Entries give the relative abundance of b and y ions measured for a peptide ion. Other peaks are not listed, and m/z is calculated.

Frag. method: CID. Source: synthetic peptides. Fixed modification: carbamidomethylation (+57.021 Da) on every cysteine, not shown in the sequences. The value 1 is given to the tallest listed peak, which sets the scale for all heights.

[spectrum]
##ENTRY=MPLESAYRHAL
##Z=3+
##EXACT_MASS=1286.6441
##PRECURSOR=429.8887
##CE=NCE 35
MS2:
peak(132.102, 0.006) y1;
peak(203.139, 0.006) y2;
peak(229.101, 0.006) b2;
peak(330.185, 0.003) y5^2+;
peak(340.198, 0.007) y3;
peak(342.185, 0.007) b3;
peak(365.703, 0.003) y6^2+;
peak(409.219, 0.013) y7^2+;
peak(471.227, 0.003) b4;
peak(473.741, 0.018) y8^2+;
peak(474.734, 0.008) b8^2+;
peak(496.299, 0.003) y4;
peak(530.283, 0.094) y9^2+;
peak(543.263, 0.028) b9^2+;
peak(558.259, 0.002) b5;
peak(578.782, 1.000) b10^2+;
peak(578.809, 1.000) y10^2+;
peak(629.296, 0.002) b6;
peak(659.362, 0.007) y5;
peak(730.399, 0.002) y6;
peak(817.432, 0.008) y7;
peak(946.474, 0.004) y8;
peak(948.461, 0.001) b8;
peak(1059.558, 0.001) y9

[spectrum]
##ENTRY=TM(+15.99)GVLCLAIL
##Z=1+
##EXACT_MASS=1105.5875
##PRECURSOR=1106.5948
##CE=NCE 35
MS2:
peak(405.180, 0.001) b4;
peak(518.264, 0.020) b5;
peak(589.338, 0.027) y5;
peak(678.295, 0.027) b6;
peak(702.422, 0.036) y6;
peak(791.379, 0.093) b7;
peak(801.490, 0.014) y7;
peak(858.512, 0.013) y8;
peak(862.416, 0.336) b8;
peak(975.500, 1.000) b9

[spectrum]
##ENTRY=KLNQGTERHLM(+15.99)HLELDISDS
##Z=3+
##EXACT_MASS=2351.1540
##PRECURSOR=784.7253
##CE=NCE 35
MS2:
peak(221.077, 0.002) y2;
peak(242.186, 0.002) b2;
peak(271.158, 0.001) b5^2+;
peak(308.109, 0.022) y3;
peak(356.229, 0.002) b3;
peak(386.203, 0.002) b7^2+;
peak(421.193, 0.024) y4;
peak(464.254, 0.011) b8^2+;
peak(484.288, 0.004) b4;
peak(532.783, 0.018) b9^2+;
peak(536.220, 0.015) y5;
peak(541.309, 0.003) b5;
peak(588.266, 0.003) y10^2+;
peak(589.325, 0.040) b10^2+;
peak(642.357, 0.003) b6;
peak(644.808, 1.000) y11^2+;
peak(649.304, 0.019) y6;
peak(662.843, 0.064) b11^2+;
peak(713.338, 0.016) y12^2+;
peak(731.373, 0.093) b12^2+;
peak(771.400, 0.023) b7;
peak(778.346, 0.001) y7;
peak(787.915, 0.034) b13^2+;
peak(791.388, 0.008) y13^2+;
peak(852.436, 0.211) b14^2+;
peak(891.431, 0.016) y8;
peak(906.433, 0.005) y15^2+;
peak(908.978, 0.231) b15^2+;
peak(927.501, 0.006) b8;
peak(934.944, 0.104) y16^2+;
peak(966.491, 0.683) b16^2+;
peak(998.973, 0.010) y17^2+;
peak(1023.033, 0.584) b17^2+;
peak(1028.490, 0.019) y9;
peak(1055.995, 0.053) y18^2+;
peak(1064.560, 0.005) b9;
peak(1066.549, 0.186) b18^2+;
peak(1112.537, 0.100) y19^2+;
peak(1124.063, 0.051) b19^2+;
peak(1175.525, 0.006) y10;
peak(1177.644, 0.009) b10;
peak(1288.609, 0.004) y11;
peak(1324.679, 0.003) b11;
peak(1425.668, 0.002) y12;
peak(1461.738, 0.001) b12;
peak(1581.769, 0.001) y13

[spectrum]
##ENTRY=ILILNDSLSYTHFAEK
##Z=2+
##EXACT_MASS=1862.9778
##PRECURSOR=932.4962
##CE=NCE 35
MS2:
peak(276.155, 0.006) y2;
peak(340.259, 0.190) b3;
peak(347.193, 0.104) y3;
peak(453.344, 0.062) b4;
peak(494.261, 0.210) y4;
peak(548.277, 0.030) y9^2+;
peak(567.386, 0.035) b5;
peak(591.793, 0.139) y10^2+;
peak(631.320, 0.348) y5;
peak(649.307, 0.011) y11^2+;
peak(682.413, 0.121) b6;
peak(706.328, 0.181) y12^2+;
peak(732.367, 0.398) y6;
peak(759.404, 0.046) b13^2+;
peak(762.870, 0.812) y13^2+;
peak(769.445, 0.246) b7;
peak(819.412, 0.790) y14^2+;
peak(875.954, 0.228) y15^2+;
peak(882.529, 0.130) b8;
peak(895.431, 0.594) y7;
peak(969.562, 0.048) b9;
peak(982.463, 1.000) y8;
peak(1095.547, 0.370) y9;
peak(1132.625, 0.031) b10;
peak(1182.579, 0.829) y10;
peak(1233.672, 0.065) b11;
peak(1297.606, 0.761) y11;
peak(1370.731, 0.117) b12;
peak(1411.649, 0.968) y12;
peak(1517.800, 0.331) b13;
peak(1524.733, 0.457) y13;
peak(1588.837, 0.150) b14;
peak(1637.817, 0.113) y14;
peak(1717.880, 0.097) b15

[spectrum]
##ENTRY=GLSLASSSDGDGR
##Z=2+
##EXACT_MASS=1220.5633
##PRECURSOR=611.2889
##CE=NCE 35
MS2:
peak(175.119, 0.004) y1;
peak(232.140, 0.114) y2;
peak(258.145, 0.053) b3;
peak(347.144, 0.037) y7^2+;
peak(347.167, 0.037) y3;
peak(371.229, 0.059) b4;
peak(390.660, 0.001) y8^2+;
peak(404.189, 0.174) y4;
peak(426.178, 0.007) y9^2+;
peak(442.266, 0.300) b5;
peak(482.720, 0.069) y10^2+;
peak(519.216, 0.229) y5;
peak(526.236, 0.267) y11^2+;
peak(529.298, 0.171) b6;
peak(606.248, 0.175) y6;
peak(616.330, 0.015) b7;
peak(693.280, 0.425) y7;
peak(703.362, 0.080) b8;
peak(780.312, 1.000) y8;
peak(818.389, 0.072) b9;
peak(851.349, 0.540) y9;
peak(875.411, 0.025) b10;
peak(964.433, 0.077) y10;
peak(990.437, 0.100) b11;
peak(1047.459, 0.012) b12;
peak(1051.465, 0.071) y11

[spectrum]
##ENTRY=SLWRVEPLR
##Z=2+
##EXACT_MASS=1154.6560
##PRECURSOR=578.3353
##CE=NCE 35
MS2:
peak(175.119, 0.152) y1;
peak(201.123, 0.030) b2;
peak(272.156, 0.014) b4^2+;
peak(288.203, 0.027) y2;
peak(307.187, 0.008) y5^2+;
peak(385.238, 0.758) y6^2+;
peak(385.256, 0.758) y3;
peak(386.211, 0.086) b6^2+;
peak(387.203, 0.029) b3;
peak(434.737, 0.046) b7^2+;
peak(478.277, 0.064) y7^2+;
peak(491.279, 0.022) b8^2+;
peak(514.298, 0.200) y4;
peak(543.304, 0.158) b4;
peak(613.367, 0.315) y5;
peak(642.372, 0.073) b5;
peak(769.468, 0.015) y6;
peak(771.415, 1.000) b6;
peak(868.468, 0.030) b7;
peak(955.547, 0.035) y7;
peak(981.552, 0.447) b8

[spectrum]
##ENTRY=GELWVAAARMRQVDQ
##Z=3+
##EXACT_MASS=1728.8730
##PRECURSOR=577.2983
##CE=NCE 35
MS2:
peak(187.071, 0.046) b2;
peak(262.103, 0.022) y2;
peak(300.155, 0.089) b3;
peak(323.169, 0.001) y5^2+;
peak(361.172, 0.002) y3;
peak(466.740, 0.016) y7^2+;
peak(477.761, 0.024) b9^2+;
peak(486.235, 0.102) b4;
peak(489.230, 0.011) y4;
peak(502.259, 0.050) y8^2+;
peak(537.777, 0.057) y9^2+;
peak(543.282, 0.013) b10^2+;
peak(573.296, 0.003) y10^2+;
peak(585.303, 0.024) b5;
peak(621.332, 0.013) b11^2+;
peak(622.830, 0.445) y11^2+;
peak(645.331, 0.007) y5;
peak(656.340, 0.023) b6;
peak(685.362, 0.010) b12^2+;
peak(715.870, 1.000) y12^2+;
peak(727.377, 0.014) b7;
peak(734.896, 0.169) b13^2+;
peak(772.412, 0.786) y13^2+;
peak(776.372, 0.019) y6;
peak(792.409, 0.237) b14^2+;
peak(798.414, 0.008) b8;
peak(836.933, 0.002) y14^2+;
peak(932.473, 0.003) y7;
peak(954.516, 0.002) b9;
peak(1074.547, 0.001) y9;
peak(1085.556, 0.001) b10

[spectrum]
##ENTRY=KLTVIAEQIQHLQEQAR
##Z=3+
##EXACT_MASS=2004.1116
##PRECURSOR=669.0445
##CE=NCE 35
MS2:
peak(242.186, 0.045) b2;
peak(246.156, 0.014) y2;
peak(252.132, 0.003) y4^2+;
peak(316.162, 0.044) y5^2+;
peak(343.234, 0.015) b3;
peak(374.215, 0.037) y3;
peak(378.237, 0.002) b7^2+;
peak(441.233, 0.069) y7^2+;
peak(442.266, 0.037) b8^2+;
peak(442.302, 0.037) b4;
peak(498.808, 0.006) b9^2+;
peak(503.257, 0.459) y4;
peak(505.262, 0.077) y8^2+;
peak(555.386, 0.057) b5;
peak(561.804, 0.021) y9^2+;
peak(625.834, 0.113) y10^2+;
peak(626.424, 0.113) b6;
peak(631.316, 0.560) y5;
peak(631.367, 0.560) b11^2+;
peak(690.355, 0.091) y11^2+;
peak(725.873, 0.266) y12^2+;
peak(744.400, 0.144) y6;
peak(751.938, 0.396) b13^2+;
peak(755.466, 0.049) b7;
peak(782.416, 0.358) y13^2+;
peak(816.459, 0.070) b14^2+;
peak(831.950, 0.182) y14^2+;
peak(880.489, 0.024) b15^2+;
peak(881.459, 0.110) y7;
peak(882.474, 1.000) y15^2+;
peak(883.525, 0.357) b8;
peak(916.007, 0.557) b16^2+;
peak(939.016, 0.693) y16^2+;
peak(996.609, 0.021) b9;
peak(1009.517, 0.052) y8;
peak(1122.601, 0.014) y9;
peak(1124.667, 0.026) b10;
peak(1250.660, 0.006) y10;
peak(1261.726, 0.002) b11;
peak(1374.810, 0.023) b12;
peak(1379.703, 0.003) y11;
peak(1450.740, 0.001) y12;
peak(1631.911, 0.001) b14

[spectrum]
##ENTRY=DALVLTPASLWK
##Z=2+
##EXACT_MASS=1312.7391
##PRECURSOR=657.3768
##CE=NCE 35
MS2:
peak(187.071, 0.028) b2;
peak(300.155, 0.400) b3;
peak(333.192, 0.044) y2;
peak(351.203, 0.018) y6^2+;
peak(399.224, 0.388) b4;
peak(446.276, 0.044) y3;
peak(458.269, 0.034) y8^2+;
peak(507.803, 0.061) y9^2+;
peak(512.308, 0.404) b5;
peak(533.308, 0.058) y4;
peak(564.345, 0.295) y10^2+;
peak(604.345, 0.150) y5;
peak(613.356, 0.648) b6;
peak(701.398, 0.515) y6;
peak(710.408, 0.025) b7;
peak(781.445, 0.059) b8;
peak(802.446, 0.639) y7;
peak(868.477, 0.051) b9;
peak(915.530, 1.000) y8;
peak(981.562, 0.048) b10;
peak(1014.598, 0.315) y9;
peak(1127.682, 0.019) y10;
peak(1167.641, 0.378) b11;
peak(1198.719, 0.001) y11

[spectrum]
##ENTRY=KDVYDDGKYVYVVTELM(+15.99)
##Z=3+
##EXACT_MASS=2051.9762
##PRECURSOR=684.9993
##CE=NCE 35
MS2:
peak(244.129, 0.008) b2;
peak(279.137, 0.075) y2;
peak(343.198, 0.022) b3;
peak(397.172, 0.006) b7^2+;
peak(408.180, 0.032) y3;
peak(461.219, 0.003) b8^2+;
peak(506.261, 0.008) b4;
peak(509.228, 0.119) y4;
peak(542.751, 0.022) b9^2+;
peak(592.285, 0.156) b10^2+;
peak(608.296, 0.142) y5;
peak(621.288, 0.075) b5;
peak(659.342, 0.032) y11^2+;
peak(673.817, 0.092) b11^2+;
peak(707.364, 0.031) y6;
peak(723.351, 0.352) b12^2+;
peak(736.315, 0.021) b6;
peak(772.885, 0.397) b13^2+;
peak(774.369, 0.082) y13^2+;
peak(793.336, 0.072) b7;
peak(823.409, 0.145) b14^2+;
peak(870.428, 0.163) y7;
peak(887.930, 0.363) b15^2+;
peak(905.434, 0.017) y15^2+;
peak(944.472, 1.000) b16^2+;
peak(962.948, 0.046) y16^2+;
peak(969.496, 0.013) y8;
peak(1084.495, 0.007) b9;
peak(1183.563, 0.006) b10;
peak(1346.626, 0.003) b11

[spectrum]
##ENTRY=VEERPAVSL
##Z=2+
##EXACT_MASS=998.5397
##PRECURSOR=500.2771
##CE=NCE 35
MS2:
peak(219.134, 0.512) y2;
peak(229.118, 0.140) b2;
peak(257.635, 0.001) b4^2+;
peak(318.202, 0.032) y3;
peak(341.680, 0.005) b6^2+;
peak(358.161, 0.021) b3;
peak(386.222, 0.004) y7^2+;
peak(389.239, 0.003) y4;
peak(391.214, 0.107) b7^2+;
peak(434.730, 0.769) b8^2+;
peak(450.743, 0.016) y8^2+;
peak(486.292, 0.123) y5;
peak(514.262, 0.133) b4;
peak(611.315, 0.005) b5;
peak(642.393, 0.053) y6;
peak(682.352, 0.104) b6;
peak(771.436, 0.333) y7;
peak(781.420, 1.000) b7;
peak(868.452, 0.166) b8;
peak(900.479, 0.031) y8

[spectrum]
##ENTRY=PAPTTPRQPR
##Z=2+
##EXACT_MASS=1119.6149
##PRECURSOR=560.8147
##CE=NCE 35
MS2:
peak(169.097, 0.029) b2;
peak(175.119, 0.129) y1;
peak(266.150, 0.011) b3;
peak(272.172, 0.067) y2;
peak(327.196, 0.036) y5^2+;
peak(361.203, 0.046) b7^2+;
peak(367.198, 0.005) b4;
peak(377.720, 0.033) y6^2+;
peak(400.230, 0.049) y3;
peak(425.233, 0.023) b8^2+;
peak(428.243, 0.033) y7^2+;
peak(468.245, 0.547) b5;
peak(476.770, 1.000) y8^2+;
peak(512.288, 0.243) y9^2+;
peak(556.331, 0.011) y4;
peak(565.298, 0.010) b6;
peak(653.384, 0.116) y5;
peak(721.399, 0.067) b7;
peak(754.432, 0.058) y6;
peak(849.458, 0.088) b8;
peak(855.480, 0.022) y7;
peak(946.510, 0.080) b9;
peak(952.532, 0.062) y8